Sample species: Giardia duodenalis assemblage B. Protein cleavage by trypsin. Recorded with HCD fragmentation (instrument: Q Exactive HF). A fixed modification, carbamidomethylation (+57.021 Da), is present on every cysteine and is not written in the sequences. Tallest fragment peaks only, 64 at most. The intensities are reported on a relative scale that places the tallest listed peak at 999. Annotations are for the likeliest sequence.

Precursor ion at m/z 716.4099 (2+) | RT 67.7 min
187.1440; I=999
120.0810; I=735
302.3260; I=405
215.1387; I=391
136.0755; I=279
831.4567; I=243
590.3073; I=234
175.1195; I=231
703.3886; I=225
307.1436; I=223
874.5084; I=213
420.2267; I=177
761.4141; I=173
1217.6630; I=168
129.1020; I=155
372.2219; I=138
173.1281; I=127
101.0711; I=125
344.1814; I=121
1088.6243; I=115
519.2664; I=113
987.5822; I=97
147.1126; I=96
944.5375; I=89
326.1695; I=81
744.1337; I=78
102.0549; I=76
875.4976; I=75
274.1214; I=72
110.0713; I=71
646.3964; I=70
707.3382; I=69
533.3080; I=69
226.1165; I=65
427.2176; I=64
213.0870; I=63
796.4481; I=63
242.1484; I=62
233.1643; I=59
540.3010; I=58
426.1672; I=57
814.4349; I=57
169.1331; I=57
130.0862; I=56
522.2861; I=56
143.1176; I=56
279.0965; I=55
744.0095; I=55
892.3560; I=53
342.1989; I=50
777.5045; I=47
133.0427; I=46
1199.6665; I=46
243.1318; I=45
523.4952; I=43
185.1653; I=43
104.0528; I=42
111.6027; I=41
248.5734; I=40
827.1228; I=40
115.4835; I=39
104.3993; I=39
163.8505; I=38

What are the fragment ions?
147.11 is y1 +K, 307.14 is y2 +C, 420.23 is y3 +L, 533.31 is y4 +L, 646.40 is y5 +L, 761.41 is y6 +D, 874.51 is y7 +I, 987.58 is y8 +L, 1088.62 is y9 +T, 1217.66 is y10 +E, 215.14 is b2 +TL, 344.18 is b3 +E, 129.10 is y1-H2O, 130.09 is y1-NH3, 1199.67 is y10-H2O, 326.17 is b3-H2O, 427.22 is b4-H2O, 540.30 is b5-H2O, 187.14 is a2, 342.20 is internal-LID, 102.05 is immonium E, 133.04 is immonium C(cam)

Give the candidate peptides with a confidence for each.
TLETLIDLLLCK
Chance of being right: 0.99
Another precursor seems to contribute: LSDDQAFDYFIQIACALR [z=3] - 175.12 is y1, 519.27 is y4, 590.31 is y5, 703.39 is y6, 944.54 is y8